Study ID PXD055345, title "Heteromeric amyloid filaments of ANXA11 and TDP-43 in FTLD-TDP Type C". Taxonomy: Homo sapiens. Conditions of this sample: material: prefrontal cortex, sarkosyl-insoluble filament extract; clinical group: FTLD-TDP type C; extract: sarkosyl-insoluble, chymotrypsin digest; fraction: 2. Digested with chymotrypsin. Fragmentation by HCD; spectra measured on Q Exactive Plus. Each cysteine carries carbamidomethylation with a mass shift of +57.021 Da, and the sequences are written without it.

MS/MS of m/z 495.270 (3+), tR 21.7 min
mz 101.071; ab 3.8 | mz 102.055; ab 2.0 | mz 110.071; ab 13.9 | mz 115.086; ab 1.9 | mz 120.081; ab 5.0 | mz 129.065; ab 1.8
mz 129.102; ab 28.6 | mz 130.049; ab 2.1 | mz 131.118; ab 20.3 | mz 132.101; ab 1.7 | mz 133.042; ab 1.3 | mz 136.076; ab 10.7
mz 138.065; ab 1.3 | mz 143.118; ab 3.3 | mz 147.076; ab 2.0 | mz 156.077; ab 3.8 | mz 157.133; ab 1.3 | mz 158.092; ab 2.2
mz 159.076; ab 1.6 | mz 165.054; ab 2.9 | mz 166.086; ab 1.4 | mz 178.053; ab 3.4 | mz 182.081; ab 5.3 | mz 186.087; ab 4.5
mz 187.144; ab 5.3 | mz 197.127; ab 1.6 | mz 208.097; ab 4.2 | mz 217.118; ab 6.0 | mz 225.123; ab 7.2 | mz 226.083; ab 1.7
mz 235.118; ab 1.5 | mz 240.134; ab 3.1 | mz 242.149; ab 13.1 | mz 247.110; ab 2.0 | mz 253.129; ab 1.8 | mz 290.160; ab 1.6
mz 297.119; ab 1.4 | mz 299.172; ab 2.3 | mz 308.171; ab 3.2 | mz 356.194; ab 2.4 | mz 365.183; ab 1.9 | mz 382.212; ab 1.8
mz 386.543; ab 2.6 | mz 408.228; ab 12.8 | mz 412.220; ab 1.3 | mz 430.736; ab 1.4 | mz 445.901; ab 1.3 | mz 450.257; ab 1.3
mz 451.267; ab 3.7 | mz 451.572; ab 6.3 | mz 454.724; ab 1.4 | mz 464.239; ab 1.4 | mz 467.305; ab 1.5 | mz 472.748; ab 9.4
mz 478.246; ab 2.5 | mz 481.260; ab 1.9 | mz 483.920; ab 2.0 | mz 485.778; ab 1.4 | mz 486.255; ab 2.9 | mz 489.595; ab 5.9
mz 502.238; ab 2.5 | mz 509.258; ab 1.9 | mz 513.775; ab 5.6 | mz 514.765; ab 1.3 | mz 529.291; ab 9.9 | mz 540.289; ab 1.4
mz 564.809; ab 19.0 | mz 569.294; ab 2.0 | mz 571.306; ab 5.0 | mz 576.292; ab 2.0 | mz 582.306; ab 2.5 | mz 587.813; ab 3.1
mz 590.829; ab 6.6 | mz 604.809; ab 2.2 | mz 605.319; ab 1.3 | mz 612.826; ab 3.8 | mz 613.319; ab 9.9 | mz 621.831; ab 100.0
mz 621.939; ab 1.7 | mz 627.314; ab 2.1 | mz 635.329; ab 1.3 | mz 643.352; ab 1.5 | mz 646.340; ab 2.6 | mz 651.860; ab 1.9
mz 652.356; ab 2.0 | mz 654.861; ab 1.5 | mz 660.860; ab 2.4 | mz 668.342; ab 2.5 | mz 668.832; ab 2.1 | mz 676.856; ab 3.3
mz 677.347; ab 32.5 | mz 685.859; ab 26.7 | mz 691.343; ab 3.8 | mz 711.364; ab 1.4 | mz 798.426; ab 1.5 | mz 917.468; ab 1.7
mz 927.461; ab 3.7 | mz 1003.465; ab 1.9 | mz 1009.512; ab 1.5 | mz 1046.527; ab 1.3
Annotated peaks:
y2 +PT: 217.12
y7^2: 408.23
y8^2 +E: 472.75
y9^2 +I: 529.29
y10^2 +A: 564.81
y11^2 +N: 621.83
y12^2 +Q: 685.86
b2 +LQ: 242.15
b3 +N: 356.19
y1-18: 102.06
y7-17: 798.43
y8-17: 927.46
y8-17^2: 464.24
y11-18^2: 612.83
y11-17^2: 613.32
y12-18^2: 676.86
y12-17^2: 677.35
b2-17: 225.12
parent-17^3: 489.60
int NA-28: 158.09
int NA: 186.09
int NAI: 299.17
immonium Q: 101.07
Likeliest peptide: LQNAIESRQARPT, 99%
Theoretical neutral mass: 1482.7903 Da
Matched intensity: 53%
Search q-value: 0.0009
Taxon: Homo sapiens
Neutral mass: 1482.788 Da
Specificity: one end was not made by the enzyme